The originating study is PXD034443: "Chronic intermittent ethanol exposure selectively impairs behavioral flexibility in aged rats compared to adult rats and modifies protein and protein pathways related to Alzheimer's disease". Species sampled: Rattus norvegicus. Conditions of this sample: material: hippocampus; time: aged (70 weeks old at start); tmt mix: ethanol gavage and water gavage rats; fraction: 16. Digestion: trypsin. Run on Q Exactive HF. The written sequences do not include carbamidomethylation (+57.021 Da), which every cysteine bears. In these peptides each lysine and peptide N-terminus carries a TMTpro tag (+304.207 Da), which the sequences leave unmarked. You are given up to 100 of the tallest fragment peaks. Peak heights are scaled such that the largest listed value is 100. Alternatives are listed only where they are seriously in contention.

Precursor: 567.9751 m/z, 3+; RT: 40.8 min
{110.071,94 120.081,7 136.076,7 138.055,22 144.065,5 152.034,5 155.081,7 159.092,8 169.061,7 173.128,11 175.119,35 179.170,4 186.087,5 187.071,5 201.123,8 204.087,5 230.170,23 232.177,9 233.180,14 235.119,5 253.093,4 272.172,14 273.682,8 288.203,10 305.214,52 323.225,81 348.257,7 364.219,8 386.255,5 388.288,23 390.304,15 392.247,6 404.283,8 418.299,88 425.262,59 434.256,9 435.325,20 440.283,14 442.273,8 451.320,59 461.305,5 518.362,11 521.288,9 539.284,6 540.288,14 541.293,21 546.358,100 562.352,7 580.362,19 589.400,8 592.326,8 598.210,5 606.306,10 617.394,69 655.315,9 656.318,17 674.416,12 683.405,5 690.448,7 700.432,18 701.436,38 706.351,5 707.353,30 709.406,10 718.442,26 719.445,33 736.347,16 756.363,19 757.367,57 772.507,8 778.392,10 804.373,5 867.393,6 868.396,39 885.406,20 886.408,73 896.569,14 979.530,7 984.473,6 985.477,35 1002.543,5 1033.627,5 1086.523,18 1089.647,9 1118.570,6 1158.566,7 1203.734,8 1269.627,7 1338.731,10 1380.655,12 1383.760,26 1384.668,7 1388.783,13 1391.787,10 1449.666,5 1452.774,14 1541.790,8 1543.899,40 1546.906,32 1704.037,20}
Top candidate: LQATVETDDHIR
Probability correct: 99%
Mods: only the fixed ones
Error: +1.0 ppm
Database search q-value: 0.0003
Organism: Rattus norvegicus
Observed mass: 1700.903 Da
Order not shown by the fragments: none
Assignments: imm. H at 110.071, y_1 at 175.119, y_2 at 288.203, whole tag at 305.214, a_1 at 390.304, b_1 at 418.299, y_3 at 425.262, a_2 at 518.362, y_4 at 540.288, b_2 at 546.358, a_3 at 589.400, b_3 at 617.394, y_5 at 655.315, a_4 at 690.448, b_4-18 at 700.432, b_4 at 718.442, y_6 at 756.363, y_7-18 at 867.393, y_7 at 885.406, y_8 at 984.473